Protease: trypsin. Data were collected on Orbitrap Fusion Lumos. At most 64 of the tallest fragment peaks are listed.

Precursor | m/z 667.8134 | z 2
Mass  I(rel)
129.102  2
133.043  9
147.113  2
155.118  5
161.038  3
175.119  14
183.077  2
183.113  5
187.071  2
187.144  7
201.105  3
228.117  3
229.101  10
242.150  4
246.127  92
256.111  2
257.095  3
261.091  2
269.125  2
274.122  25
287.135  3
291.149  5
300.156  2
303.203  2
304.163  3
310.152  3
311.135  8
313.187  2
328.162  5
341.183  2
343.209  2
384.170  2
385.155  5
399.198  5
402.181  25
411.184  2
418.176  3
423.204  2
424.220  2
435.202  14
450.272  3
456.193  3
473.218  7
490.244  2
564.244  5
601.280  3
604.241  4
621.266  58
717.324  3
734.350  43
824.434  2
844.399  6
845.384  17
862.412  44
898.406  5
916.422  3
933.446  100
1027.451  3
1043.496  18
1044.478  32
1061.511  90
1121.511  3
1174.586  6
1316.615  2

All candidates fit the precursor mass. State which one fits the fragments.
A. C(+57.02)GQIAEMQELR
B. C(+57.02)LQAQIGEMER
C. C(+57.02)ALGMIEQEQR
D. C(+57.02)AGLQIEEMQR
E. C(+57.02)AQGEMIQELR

B, that is, C(+57.02)LQAQIGEMER. Ion matches (b and y): 2 for A, 15 for B, 4 for C, 4 for D and 2 for E.

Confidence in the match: secure, 99%
Ion assignments: a1 = 133.04; y1 = 175.12; GE internal = 187.07; LQ internal = 242.15; a2 = 246.13; b2-H2O = 256.11; EM internal = 261.09; b2 = 274.12; y2-NH3 = 287.14; IGE internal = 300.16; y2 = 304.16; y5++ = 311.14; LQA internal = 313.19; QAQ internal = 328.16; b3-H2O = 384.17; b3-NH3 = 385.16; b3 = 402.18; y3-NH3 = 418.18; y3 = 435.20; b4-NH3 = 456.19; b4 = 473.22; y4 = 564.24; b5 = 601.28; y5-NH3 = 604.24; y5 = 621.27; y6-NH3 = 717.32; y6 = 734.35; y7-H2O = 844.40; y7-NH3 = 845.38; y7 = 862.41; y8-NH3 = 916.42; y8 = 933.45; y9-H2O = 1043.50; y9-NH3 = 1044.48; y9 = 1061.51; y10 = 1174.59